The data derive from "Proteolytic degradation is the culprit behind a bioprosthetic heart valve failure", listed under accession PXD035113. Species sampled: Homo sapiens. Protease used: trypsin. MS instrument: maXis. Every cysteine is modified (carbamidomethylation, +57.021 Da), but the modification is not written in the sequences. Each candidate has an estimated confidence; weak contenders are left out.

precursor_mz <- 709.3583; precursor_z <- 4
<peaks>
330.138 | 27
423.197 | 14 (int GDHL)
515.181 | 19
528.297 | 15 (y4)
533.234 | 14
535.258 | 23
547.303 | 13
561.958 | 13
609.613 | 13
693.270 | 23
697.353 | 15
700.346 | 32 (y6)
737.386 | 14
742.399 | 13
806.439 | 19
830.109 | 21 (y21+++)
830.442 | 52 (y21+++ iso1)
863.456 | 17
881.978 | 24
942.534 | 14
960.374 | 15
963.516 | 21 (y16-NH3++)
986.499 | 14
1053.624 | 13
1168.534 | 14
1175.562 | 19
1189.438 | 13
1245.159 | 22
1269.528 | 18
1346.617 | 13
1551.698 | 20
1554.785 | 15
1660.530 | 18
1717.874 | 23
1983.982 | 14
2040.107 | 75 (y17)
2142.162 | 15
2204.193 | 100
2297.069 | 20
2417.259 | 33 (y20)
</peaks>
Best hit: CSVADVYPFDRLEIDLLKGDHLMK
Estimated confidence: 60%
Competing matches: something else (40%)